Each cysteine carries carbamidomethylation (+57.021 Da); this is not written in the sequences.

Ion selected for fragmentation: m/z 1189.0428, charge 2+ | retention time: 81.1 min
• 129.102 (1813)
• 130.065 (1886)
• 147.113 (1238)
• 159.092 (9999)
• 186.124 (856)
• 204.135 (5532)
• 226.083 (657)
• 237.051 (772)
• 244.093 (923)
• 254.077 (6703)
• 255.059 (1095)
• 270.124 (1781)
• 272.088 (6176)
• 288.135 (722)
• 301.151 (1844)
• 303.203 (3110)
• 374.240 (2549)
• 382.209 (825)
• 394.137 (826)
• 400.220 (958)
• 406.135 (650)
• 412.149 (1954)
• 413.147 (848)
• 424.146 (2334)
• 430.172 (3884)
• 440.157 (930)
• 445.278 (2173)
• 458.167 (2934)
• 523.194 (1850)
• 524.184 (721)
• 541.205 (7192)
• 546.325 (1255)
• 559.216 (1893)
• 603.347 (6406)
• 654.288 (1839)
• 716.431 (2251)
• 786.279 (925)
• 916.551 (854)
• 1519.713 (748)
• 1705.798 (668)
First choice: [Acetyl]-NDWTLWDDDEESLIGTAAVGK (85%)
Chemical formula: C104H153N25O39
Intensity explained: 84%
From protein: Peptide ABC transporter, peptide-binding protein OppA (oppA, Q73NT1)
Location: 336-356
Protein's organism: Treponema denticola
Precursor neutral mass: 2376.071 Da
Order not shown by the fragments: N1-D2, D7-E11, S12-L13
Ion assignments: y1-H2O (129.102) | y1 (147.113) | imm W (159.092) | y2-H2O (186.124) | y2 (204.135) | a2 (244.093) | b2-H2O (254.077) | b2-NH3 (255.059) | internal WT-H2O (270.124) | b2 (272.088) | internal WT (288.135) | internal GTAA (301.151) | y3 (303.203) | y4 (374.240) | a3 (430.172) | b3-H2O (440.157) | y5 (445.278) | b3 (458.167) | b4-H2O (541.205) | y6 (546.325) | b4 (559.216) | y7 (603.347) | b5-H2O (654.288) | y8 (716.431) | y10 (916.551) | y15 (1519.713) | y16 (1705.798)

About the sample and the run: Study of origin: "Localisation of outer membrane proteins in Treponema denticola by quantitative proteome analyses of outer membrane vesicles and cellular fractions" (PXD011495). The sample was prepared from Treponema denticola ATCC 35405. The sample: strain: ATCC 35405. Proteolysis was carried out with trypsin. Run on Q Exactive, fragmented with HCD.